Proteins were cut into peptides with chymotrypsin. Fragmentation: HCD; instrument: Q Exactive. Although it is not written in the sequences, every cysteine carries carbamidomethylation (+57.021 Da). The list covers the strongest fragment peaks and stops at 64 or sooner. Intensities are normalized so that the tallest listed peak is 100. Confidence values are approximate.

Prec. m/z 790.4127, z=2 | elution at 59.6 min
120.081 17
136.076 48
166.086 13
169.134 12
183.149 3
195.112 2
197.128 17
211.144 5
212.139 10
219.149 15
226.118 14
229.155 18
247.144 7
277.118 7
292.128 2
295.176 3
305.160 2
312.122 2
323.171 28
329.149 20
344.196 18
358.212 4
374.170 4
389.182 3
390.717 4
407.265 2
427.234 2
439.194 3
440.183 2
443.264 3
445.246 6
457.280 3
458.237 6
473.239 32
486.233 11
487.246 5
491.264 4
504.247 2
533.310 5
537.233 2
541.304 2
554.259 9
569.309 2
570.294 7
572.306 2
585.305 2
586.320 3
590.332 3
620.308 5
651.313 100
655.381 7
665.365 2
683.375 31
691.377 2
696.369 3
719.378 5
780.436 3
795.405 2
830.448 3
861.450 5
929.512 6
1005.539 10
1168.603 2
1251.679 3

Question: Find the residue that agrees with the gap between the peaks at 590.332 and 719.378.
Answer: A gap of 129.046 fits glutamate (E), residue mass 129.043.

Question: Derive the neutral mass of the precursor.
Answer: 1578.811 Da [(m/z − 1.00728) × 2].

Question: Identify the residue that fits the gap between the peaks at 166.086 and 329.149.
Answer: Taking the difference yields 163.063, in agreement with tyrosine (Y), residue mass 163.063.

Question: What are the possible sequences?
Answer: FVPVFEPLPPQYF
How sure: 99%

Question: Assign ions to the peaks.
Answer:
166.086 → y1
329.149 → y2
554.259 → y4
651.313 → y5
861.450 → y7
247.144 → b2
344.196 → b3
443.264 → b4
590.332 → b5
719.378 → b6
929.512 → b8
1251.679 → b11
439.194 → y3-H2O
440.183 → y3-NH3
537.233 → y4-NH3
219.149 → a2
691.377 → a6
169.134 → int VP-CO
183.149 → int PL-CO
195.112 → int PP
197.128 → int VP
211.144 → int PL
226.118 → int PQ
277.118 → int FE
292.128 → int QY
323.171 → int PPQ
374.170 → int FEP
389.182 → int PQY
473.239 → int PVFE
486.233 → int PPQY
533.310 → int PLPPQ
570.294 → int PVFEP
683.375 → int PVFEPL
696.369 → int PLPPQY
120.081 → imm. F
136.076 → imm. Y

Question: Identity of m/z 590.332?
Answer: What appears at m/z 590.332 is b5, namely the first 5 residues (FVPVF), charge 1+.

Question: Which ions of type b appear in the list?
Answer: b2, b3, b4, b5, b6, b8 and b11.

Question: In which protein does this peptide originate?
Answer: U5 small nuclear ribonucleoprotein 200 kDa helicase (SNRNP200, O75643), residues 1255 to 1267.

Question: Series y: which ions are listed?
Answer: y1, y2, y4, y5 and y7.